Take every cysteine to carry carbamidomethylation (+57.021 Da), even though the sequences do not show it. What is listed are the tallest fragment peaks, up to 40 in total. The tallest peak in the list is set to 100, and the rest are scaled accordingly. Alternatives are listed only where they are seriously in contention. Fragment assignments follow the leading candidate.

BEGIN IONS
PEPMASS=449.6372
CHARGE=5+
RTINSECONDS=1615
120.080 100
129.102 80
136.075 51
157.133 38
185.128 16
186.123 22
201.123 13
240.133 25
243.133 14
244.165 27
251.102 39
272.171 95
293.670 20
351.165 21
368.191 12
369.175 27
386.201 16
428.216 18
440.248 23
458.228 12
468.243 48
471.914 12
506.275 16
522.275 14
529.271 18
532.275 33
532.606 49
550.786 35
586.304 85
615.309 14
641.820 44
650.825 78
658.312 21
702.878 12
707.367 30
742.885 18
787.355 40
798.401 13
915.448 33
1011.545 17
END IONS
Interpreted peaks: 272.171 [y(2) +PR]; 529.271 [y(4) +QE]; 658.312 [y(5) +E]; 787.355 [y(6) +E]; 915.448 [y(7) +K]; 458.228 [y(7)++]; 522.275 [y(8)++ +K]; 550.786 [y(9)++ +G]; 586.304 [y(10)++ +A]; 650.825 [y(11)++ +E]; 707.367 [y(12)++ +L]; 471.914 [y(12)+++]; 742.885 [y(13)++ +A]; 386.201 [b(3) +QKE]; 641.820 [y(11)-H2O++]; 798.401 [y(14)-NH3++]; 240.133 [b(2)-NH3]; 120.080 [b(2)-H2O++]; 368.191 [b(3)-H2O]; 369.175 [b(3)-NH3]; 468.243 [b(4)-NH3]; 615.309 [b(5)-NH3]; 157.133 [internal AL-CO]; 185.128 [internal AL]; 186.123 [internal GK]; 243.133 [internal LE]
Assignment: QKEVFQALEAGKKEEQEPR 0.99
Modified residues: none
Matched intensity: 68%
Bonds covered: 12 of 18
Protein: Xin actin-binding repeat-containing protein 1 (XIRP1, Q702N8)
Organism: Homo sapiens
Order not fixed by the main ion series: Q1-E3, V4-Q6, Q16-E17, P18-R19

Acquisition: Derived from Homo sapiens. Sample details: clinical group: histologically normal; time: fetal; material: heart; extract: basic reversed-phase peptide fractionation; method: basic reversed-phase fractionation, LTQ Orbitrap Elite; fraction: 26. Protein cleavage by trypsin. Fragmentation was done with HCD.